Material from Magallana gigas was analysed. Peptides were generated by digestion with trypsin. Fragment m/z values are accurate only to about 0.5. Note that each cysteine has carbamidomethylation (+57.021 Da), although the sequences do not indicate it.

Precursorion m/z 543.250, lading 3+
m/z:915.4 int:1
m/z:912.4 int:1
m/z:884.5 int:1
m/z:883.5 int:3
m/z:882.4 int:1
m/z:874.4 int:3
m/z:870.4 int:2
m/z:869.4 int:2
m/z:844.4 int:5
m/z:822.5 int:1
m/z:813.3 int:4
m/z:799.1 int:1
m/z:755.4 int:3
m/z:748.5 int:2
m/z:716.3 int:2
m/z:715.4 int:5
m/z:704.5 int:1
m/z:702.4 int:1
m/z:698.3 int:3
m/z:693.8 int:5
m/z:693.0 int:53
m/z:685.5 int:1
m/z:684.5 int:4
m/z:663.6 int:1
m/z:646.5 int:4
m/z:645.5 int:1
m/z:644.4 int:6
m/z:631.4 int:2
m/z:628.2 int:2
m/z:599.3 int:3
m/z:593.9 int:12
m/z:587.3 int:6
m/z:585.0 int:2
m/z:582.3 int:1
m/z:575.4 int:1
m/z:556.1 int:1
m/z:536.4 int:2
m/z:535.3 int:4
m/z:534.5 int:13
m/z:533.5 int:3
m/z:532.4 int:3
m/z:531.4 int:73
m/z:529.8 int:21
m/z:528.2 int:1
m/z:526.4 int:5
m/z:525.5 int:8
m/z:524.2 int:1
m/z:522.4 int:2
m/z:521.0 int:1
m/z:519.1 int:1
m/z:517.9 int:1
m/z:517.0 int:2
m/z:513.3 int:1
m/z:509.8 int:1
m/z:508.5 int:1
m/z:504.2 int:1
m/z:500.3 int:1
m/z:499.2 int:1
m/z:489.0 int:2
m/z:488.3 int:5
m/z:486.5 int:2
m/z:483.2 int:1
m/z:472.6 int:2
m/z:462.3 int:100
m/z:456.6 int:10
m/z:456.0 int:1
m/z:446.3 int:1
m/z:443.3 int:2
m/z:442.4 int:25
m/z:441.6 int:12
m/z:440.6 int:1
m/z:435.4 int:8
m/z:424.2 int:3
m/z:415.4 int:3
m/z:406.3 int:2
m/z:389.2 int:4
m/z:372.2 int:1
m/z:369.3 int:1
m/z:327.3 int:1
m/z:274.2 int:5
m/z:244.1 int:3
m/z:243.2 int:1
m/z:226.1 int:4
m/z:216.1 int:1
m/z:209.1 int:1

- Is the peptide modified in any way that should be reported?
  The answer is no.

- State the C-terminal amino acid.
  Residue: lysine (K).

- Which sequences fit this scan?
  1. ENPTQNDIETMHAK (99%)

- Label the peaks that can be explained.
  415.4	y7++
442.4	b4
443.3	b4 isotope
456.6	y12-H2O+++ or b8++
462.3	y12+++
529.8	y9++
593.9	y10++
644.4	y11++
684.5	b6
685.5	b6 isotope
693.0	y12++

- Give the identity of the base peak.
  The ion observed at m/z 462.3 is y12+++. It represents the last 12 residues (PTQNDIETMHAK), charge 3+.